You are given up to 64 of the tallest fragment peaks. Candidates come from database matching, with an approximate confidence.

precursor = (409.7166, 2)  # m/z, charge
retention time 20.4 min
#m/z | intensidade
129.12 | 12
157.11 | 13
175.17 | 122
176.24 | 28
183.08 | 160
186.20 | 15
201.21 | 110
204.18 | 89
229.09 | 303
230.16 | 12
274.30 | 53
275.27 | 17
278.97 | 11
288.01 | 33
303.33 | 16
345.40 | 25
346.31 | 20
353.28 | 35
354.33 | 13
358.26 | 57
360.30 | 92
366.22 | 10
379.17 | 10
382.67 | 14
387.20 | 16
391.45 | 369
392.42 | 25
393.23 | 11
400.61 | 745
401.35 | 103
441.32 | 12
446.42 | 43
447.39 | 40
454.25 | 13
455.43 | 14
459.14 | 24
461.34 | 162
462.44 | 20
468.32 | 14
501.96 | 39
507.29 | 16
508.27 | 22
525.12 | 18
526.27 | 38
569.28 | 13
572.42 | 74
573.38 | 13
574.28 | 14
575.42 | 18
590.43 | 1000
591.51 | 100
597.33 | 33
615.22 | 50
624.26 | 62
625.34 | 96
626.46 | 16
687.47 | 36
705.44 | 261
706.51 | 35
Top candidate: LDQ(deam)TGVGK (0.99)
Chemical formula: C34H59N9O14; Calculated monoisotopic mass: 817.4181 Da; Precursor error: +0.6 ppm; Matched intensity: 67%; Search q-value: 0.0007; Stretches of unproven order: G5-V6, G7-K8
Fragment annotation: a2 = 201.21, y2 = 204.18, b2 = 229.09, y7^2 = 353.28, b3 = 358.26, y4 = 360.30, parent-H2O^2 = 400.61, b4 = 459.14, y5 = 461.34, y5 13C = 462.44, y6-H2O = 572.42, y6 = 590.43, y6 13C = 591.51, b6-H2O = 597.33, b6 = 615.22, y7-H2O = 687.47, y7 = 705.44, y7 13C = 706.51

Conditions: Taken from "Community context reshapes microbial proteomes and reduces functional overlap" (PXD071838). Protease used: trypsin. Fragmentation was carried out by CID. Expect fragment mass errors of up to 0.5 m/z.